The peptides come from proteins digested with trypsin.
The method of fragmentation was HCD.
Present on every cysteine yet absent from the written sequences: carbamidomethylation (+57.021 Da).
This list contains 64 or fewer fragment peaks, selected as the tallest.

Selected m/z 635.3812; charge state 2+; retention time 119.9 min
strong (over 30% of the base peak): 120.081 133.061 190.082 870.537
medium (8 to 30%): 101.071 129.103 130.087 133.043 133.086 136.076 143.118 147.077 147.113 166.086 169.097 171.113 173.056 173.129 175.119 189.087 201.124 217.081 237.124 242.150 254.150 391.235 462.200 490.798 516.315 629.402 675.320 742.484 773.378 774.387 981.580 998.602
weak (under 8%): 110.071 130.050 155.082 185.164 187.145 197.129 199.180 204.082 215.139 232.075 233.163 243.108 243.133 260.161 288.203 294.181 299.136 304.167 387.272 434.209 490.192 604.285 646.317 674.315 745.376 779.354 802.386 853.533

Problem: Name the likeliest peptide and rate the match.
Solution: ASLQQLIEVLR
How sure: 0.99
Other possibilities: none

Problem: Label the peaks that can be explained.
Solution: imm Q 101.071, y1 175.119, b3-H2O 254.150, y2 288.203, y3 387.272, y8-H2O++ 490.798, y4 516.315, y5 629.402, y6 742.484, y7 870.537, y8-NH3 981.580, y8 998.602

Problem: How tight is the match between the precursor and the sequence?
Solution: The m/z calculates to 635.3799, so the error is +2.1 ppm.

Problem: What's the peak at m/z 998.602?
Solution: The signal at m/z 998.602 is annotated y8: the last 8 residues (QQLIEVLR), charge 1+.

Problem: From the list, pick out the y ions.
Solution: y1, y2, y3, y4, y5, y6, y7 and y8.